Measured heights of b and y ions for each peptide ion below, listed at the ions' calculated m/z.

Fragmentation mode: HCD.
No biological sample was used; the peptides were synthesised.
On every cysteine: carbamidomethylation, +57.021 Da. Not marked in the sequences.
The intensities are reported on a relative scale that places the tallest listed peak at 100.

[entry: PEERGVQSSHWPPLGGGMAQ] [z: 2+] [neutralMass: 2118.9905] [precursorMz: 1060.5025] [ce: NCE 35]
MZ | rel_int [%] | label
827.41 | 100 | y9
1107.52 | 39 | b10
1293.60 | 34 | b11
695.83 | 23 | b12^2+
730.36 | 21 | y8
970.46 | 11 | b9
218.11 | 9 | y2
554.26 | 9 | b10^2+
147.08 | 9 | y1
796.39 | 6 | b7
512.25 | 6 | b4
633.30 | 6 | y7
647.30 | 6 | b11^2+
227.10 | 6 | b2
883.43 | 6 | b8
668.34 | 6 | b6
951.95 | 5 | b18^2+
987.47 | 4 | b19^2+
886.43 | 4 | b17^2+
520.22 | 4 | y6
1013.49 | 3 | y10

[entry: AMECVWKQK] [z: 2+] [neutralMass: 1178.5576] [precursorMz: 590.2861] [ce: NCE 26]
MZ | rel_int [%] | label
977.49 | 100 | y7
489.25 | 79 | y7^2+
147.11 | 62 | y1
554.77 | 61 | y8^2+
848.44 | 59 | y6
203.08 | 58 | b2
589.35 | 49 | y4
275.17 | 20 | y2
688.41 | 17 | y5
403.27 | 15 | y3
1033.46 | 12 | b8

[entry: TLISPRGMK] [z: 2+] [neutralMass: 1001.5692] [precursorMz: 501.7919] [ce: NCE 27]
MZ | rel_int [%] | label
788.44 | 100 | y7
215.14 | 65 | b2
675.36 | 64 | y6
394.73 | 36 | y7^2+
588.33 | 19 | y5
147.11 | 15 | y1
451.27 | 13 | y8^2+
328.22 | 6 | b3
856.47 | 6 | b8
338.18 | 3 | y6^2+
415.26 | 2 | b4
901.53 | 2 | y8
294.67 | 2 | y5^2+

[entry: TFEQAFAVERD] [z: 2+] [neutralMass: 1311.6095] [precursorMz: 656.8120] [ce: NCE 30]
MZ | rel_int [%] | label
736.36 | 100 | y6
807.40 | 96 | y7
1064.50 | 88 | y9
249.12 | 62 | b2
589.29 | 62 | y5
935.46 | 61 | y8
518.26 | 36 | y4
419.19 | 32 | y3
290.15 | 22 | y2
134.04 | 18 | y1
378.17 | 16 | b3
590.29 | 12 | b10^2+
577.26 | 11 | b5